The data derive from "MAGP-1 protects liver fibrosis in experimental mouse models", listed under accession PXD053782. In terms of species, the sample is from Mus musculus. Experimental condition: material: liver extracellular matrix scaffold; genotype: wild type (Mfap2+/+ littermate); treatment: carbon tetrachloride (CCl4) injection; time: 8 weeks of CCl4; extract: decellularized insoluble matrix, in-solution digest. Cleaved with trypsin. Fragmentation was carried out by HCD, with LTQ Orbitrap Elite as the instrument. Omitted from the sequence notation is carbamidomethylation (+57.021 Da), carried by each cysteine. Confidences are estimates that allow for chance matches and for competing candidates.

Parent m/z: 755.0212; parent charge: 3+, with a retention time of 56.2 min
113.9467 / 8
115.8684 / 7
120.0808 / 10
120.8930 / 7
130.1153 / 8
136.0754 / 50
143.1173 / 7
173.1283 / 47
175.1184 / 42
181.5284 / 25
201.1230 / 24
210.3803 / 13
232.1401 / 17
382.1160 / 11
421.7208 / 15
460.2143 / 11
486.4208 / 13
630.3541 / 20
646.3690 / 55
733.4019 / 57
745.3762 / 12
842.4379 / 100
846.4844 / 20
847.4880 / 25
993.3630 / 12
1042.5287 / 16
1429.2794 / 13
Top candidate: SLSM[Oxidation]CGHVGFESLPDQLVDR [very likely]
Mods: oxidation on M4
Bonds covered: 5 of 19
Stretches of unproven order: S1-L2, S3-L13, Q16-D19
Ion assignments:
- 120.0808: immonium F
- 173.1283: a2
- 175.1184: y1
- 201.1230: b2
- 421.7208: y7++
- 630.3541: y5
- 745.3762: y6
- 842.4379: y7